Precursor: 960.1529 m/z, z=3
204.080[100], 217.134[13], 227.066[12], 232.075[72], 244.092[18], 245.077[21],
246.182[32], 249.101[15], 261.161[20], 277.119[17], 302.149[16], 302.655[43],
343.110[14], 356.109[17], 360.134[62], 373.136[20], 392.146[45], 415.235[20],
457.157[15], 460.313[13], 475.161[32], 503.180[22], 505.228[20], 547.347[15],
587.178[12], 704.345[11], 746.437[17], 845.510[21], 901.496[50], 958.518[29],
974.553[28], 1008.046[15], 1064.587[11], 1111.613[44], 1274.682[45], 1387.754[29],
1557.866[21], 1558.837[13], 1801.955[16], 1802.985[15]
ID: C[Carbamidomethyl]AQDEFLVNPFGLLYHEVQASTLVK
Probability: 99%
PTMs: carbamidomethylation on C1 | Calculated monoisotopic mass: 2877.4371 Da | Cleavages seen: 17 of 24 | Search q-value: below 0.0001 | Protein's organism: Echinococcus multilocularis | Measured neutral mass: 2877.437 Da | Order taken from the database: C1-A2, E5-F6, P10-F11, G12-L13, Q19-A20, T22-L23, V24-K25
Explained peaks:
204.080[100] (a2), 217.134[13] (unassigned), 227.066[12] (internal DE-H2O), 232.075[72] (b2), 244.092[18] (internal QD), 245.077[21] (internal DE),
246.182[32] (y2), 249.101[15] (unassigned), 261.161[20] (internal FL), 277.119[17] (internal EF), 302.149[16] (internal PFG), 302.655[43] (unassigned),
343.110[14] (b3-NH3), 356.109[17] (unassigned), 360.134[62] (b3), 373.136[20] (internal QDE), 392.146[45] (internal DEF), 415.235[20] (internal PFGL),
457.157[15] (unassigned), 460.313[13] (y4), 475.161[32] (b4), 503.180[22] (unassigned), 505.228[20] (internal DEFL), 547.347[15] (y5),
587.178[12] (b5-NH3), 704.345[11] (unassigned), 746.437[17] (y7), 845.510[21] (y8), 901.496[50] (y16²⁺), 958.518[29] (y17²⁺),
974.553[28] (y9), 1008.046[15] (y18²⁺), 1064.587[11] (y19²⁺), 1111.613[44] (y10), 1274.682[45] (y11), 1387.754[29] (y12),
1557.866[21] (y14), 1558.837[13] (unassigned), 1801.955[16] (unassigned), 1802.985[15] (unassigned)

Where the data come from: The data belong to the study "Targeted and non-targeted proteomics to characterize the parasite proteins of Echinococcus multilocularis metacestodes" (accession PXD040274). Sample from Echinococcus multilocularis. Sample details: material: metacestode vesicle tissue; method: nanoLC C18, Q Exactive, data-dependent label-free. Digest: trypsin. MS/MS fragmentation: HCD.